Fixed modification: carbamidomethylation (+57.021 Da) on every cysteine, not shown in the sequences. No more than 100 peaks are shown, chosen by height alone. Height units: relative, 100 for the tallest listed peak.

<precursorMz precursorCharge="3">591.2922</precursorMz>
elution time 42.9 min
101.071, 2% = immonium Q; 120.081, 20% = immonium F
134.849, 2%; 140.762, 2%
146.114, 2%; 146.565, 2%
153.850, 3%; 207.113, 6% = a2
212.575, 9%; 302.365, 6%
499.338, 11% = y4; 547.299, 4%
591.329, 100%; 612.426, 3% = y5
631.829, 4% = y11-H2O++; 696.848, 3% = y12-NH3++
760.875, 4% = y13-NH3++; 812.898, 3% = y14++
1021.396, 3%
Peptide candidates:
1) FSQEEESGHEIPVKR	60%
Neutral mass: 1770.855 Da

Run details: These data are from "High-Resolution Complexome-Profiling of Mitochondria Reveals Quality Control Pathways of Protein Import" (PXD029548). The sample originates from Saccharomyces cerevisiae. Experimental condition: material: isolated mitochondria; extract: digitonin-solubilised protein complexes, blue native gel slice; fraction: gel slice 113. Digestion: trypsin. Instrument used: Orbitrap Exploris 480.